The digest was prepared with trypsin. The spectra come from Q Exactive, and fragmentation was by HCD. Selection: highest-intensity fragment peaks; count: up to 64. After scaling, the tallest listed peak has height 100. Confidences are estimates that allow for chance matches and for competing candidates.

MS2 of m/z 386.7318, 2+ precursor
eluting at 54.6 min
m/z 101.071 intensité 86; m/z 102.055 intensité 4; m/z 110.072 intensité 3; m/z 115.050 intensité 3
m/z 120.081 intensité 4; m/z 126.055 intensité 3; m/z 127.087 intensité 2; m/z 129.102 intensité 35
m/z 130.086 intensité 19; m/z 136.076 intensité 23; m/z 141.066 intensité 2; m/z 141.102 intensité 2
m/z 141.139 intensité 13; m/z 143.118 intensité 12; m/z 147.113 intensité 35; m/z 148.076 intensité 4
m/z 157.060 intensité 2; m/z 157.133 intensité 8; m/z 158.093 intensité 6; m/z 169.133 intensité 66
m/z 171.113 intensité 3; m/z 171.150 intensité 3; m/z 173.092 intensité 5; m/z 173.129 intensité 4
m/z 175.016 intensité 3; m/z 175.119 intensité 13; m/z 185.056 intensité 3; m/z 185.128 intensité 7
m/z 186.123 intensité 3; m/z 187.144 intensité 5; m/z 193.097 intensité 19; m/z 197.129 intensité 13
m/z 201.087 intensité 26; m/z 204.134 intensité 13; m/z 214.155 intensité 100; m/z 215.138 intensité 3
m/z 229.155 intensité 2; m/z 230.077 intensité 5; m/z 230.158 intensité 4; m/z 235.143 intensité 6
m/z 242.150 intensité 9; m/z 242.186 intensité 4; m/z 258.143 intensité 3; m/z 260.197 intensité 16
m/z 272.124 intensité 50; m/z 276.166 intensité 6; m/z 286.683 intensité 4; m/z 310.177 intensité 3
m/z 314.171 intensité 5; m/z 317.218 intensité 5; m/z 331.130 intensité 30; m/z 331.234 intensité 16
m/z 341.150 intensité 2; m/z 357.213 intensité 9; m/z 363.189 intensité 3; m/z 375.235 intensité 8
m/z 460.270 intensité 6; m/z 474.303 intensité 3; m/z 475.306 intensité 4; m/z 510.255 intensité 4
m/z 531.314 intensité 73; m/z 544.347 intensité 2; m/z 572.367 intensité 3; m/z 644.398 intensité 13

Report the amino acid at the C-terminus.
Lysine, i.e. K.

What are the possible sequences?
[+57.0215]-AIAEAIK - probable, 85%

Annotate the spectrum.
ion	m/z
a1	101.071
imm(E)	102.055
y1-H2O	129.102
y1-NH3	130.086
y1	147.113
int(IA-CO)	157.133
int(AE-CO)	173.092
int(IA)	185.128
int(AE)	201.087
a2	214.155
b2	242.150
y2-H2O	242.186
y2	260.197
int(AEA)	272.124
int(IAE)	314.171
y3	331.234
y5	531.314
y6	644.398

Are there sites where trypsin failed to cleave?
The peptide contains none.

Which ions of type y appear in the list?
y1, y2, y3, y5 and y6.

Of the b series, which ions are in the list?
b2.